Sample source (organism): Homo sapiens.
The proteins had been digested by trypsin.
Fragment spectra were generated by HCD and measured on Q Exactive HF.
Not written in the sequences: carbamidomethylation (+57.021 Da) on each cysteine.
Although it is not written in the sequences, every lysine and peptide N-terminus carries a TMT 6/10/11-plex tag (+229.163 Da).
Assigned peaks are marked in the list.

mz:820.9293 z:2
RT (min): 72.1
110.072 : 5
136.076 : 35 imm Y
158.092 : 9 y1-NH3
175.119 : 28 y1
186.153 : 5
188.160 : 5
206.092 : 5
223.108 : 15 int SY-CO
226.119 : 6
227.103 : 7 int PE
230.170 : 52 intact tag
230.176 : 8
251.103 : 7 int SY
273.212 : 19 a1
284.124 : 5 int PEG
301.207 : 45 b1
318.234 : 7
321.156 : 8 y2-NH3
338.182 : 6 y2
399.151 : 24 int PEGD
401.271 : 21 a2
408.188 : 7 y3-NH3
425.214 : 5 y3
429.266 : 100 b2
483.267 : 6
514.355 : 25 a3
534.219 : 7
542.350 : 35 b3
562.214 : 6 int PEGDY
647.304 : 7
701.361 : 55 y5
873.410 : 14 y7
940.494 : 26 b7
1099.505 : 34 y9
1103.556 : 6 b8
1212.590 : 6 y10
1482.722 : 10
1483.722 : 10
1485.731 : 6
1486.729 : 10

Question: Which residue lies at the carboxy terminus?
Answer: Arginine [R].

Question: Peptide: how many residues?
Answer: Length: 12 residues.

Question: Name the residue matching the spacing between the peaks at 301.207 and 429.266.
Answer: Subtraction gives 128.059, which matches the residue mass of glutamine (Q) (128.059).

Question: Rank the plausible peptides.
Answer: AQIPEGDYLSYR (99%)

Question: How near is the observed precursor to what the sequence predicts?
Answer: The calculated m/z is 820.9277, so the error is +1.9 ppm.

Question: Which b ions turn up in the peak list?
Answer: b1, b2, b3, b7 and b8.